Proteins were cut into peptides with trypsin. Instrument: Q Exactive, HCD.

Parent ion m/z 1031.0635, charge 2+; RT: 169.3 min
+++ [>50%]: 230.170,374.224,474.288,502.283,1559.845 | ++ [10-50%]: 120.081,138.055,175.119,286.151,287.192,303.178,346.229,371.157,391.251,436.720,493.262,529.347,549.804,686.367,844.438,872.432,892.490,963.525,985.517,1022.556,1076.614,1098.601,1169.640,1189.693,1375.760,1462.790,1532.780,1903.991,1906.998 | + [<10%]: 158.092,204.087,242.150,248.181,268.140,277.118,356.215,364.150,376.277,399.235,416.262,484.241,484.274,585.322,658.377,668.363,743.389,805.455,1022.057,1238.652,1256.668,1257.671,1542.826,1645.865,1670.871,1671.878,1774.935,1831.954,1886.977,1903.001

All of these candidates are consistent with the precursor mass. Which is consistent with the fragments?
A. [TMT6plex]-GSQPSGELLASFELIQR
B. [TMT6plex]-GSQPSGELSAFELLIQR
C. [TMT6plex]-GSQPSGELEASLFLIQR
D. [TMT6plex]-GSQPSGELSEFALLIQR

A, i.e. [TMT6plex]-GSQPSGELLASFELIQR. Matched b and y ions stand at 25 for A, 21 for B, 22 for C and 21 for D.

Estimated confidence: secure
Ions assigned:
- Imm-F, 120.081
- y1-NH3, 158.092
- y1, 175.119
- whole tag, 230.170
- int. IQ, 242.150
- int. FE, 277.118
- y2-NH3, 286.151
- b1, 287.192
- y2, 303.178
- a2, 346.229
- b2-H2O, 356.215
- int. SFE, 364.150
- int. PSGE, 371.157
- b2, 374.224
- y3-NH3, 399.235
- y3, 416.262
- a3, 474.288
- int. PSGEL, 484.241
- b3-H2O, 484.274
- b3, 502.283
- y4, 529.347
- a5, 658.377
- b5-H2O, 668.363
- b5, 686.367
- b6, 743.389
- y6, 805.455
- a7, 844.438
- b7, 872.432
- y7, 892.490
- y8, 963.525
- b8, 985.517
- precursor-H2O^2+, 1022.057
- precursor-NH3^2+, 1022.556
- y9, 1076.614
- b9, 1098.601
- b10, 1169.640
- y10, 1189.693
- b11-H2O, 1238.652
- b11, 1256.668
- b11 13C, 1257.671
- y12, 1375.760
- y13, 1462.790
- b13, 1532.780
- y14-NH3, 1542.826
- y14, 1559.845
- b14, 1645.865
- y15-NH3, 1670.871
- y15-NH3 13C, 1671.878
- y16, 1774.935